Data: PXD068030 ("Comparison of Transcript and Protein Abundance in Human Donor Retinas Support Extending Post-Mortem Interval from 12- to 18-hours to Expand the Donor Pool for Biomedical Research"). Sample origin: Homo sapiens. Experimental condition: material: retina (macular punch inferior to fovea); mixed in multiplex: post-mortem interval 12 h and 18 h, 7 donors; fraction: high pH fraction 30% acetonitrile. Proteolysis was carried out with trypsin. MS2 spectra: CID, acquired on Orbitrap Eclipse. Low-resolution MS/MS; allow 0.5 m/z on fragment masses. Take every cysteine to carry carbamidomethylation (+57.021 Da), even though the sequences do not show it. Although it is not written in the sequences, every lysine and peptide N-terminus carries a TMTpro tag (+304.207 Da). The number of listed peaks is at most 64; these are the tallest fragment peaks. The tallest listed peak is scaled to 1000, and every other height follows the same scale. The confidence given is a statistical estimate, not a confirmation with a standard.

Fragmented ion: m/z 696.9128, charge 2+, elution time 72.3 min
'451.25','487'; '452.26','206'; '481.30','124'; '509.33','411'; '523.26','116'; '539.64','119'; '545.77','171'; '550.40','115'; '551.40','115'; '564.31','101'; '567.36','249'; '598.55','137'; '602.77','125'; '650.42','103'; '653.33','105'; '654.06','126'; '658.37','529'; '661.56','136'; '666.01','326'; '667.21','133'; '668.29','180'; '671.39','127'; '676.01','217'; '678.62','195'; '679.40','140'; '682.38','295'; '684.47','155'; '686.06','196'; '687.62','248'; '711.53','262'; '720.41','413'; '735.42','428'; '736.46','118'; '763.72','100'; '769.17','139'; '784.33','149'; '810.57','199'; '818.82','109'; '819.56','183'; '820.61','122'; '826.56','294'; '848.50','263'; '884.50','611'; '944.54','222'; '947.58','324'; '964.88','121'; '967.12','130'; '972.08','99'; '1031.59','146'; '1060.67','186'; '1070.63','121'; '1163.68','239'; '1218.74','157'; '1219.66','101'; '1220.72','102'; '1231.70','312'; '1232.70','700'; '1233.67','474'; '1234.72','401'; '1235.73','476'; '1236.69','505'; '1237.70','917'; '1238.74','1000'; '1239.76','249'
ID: GFPELVLGTR
Est. probability: 0.99
Could also be: -
PTMs: only the fixed ones | Formula: C58[13C]7H106N14[15N]2O17 | Monoisotopic mass: 1391.8097 Da | Precursor error: +0.9 ppm | From protein: 1-phosphatidylinositol 4,5-bisphosphate phosphodiesterase eta-2 (PLCH2, O75038) | Residues: 943-952 | Observed mass: 1391.811 Da | Order not shown by the fragments: P3-E4, G8-T9
Explained peaks: 481.30 -> a_2, 509.33 -> b_2, 658.37 -> y_6, 735.42 -> b_4, 736.46 -> b_4 isotope, 848.50 -> b_5, 884.50 -> y_8, 947.58 -> b_6, 1031.59 -> y_9, 1060.67 -> b_7, 1218.74 -> b_9, 1219.66 -> b_9 isotope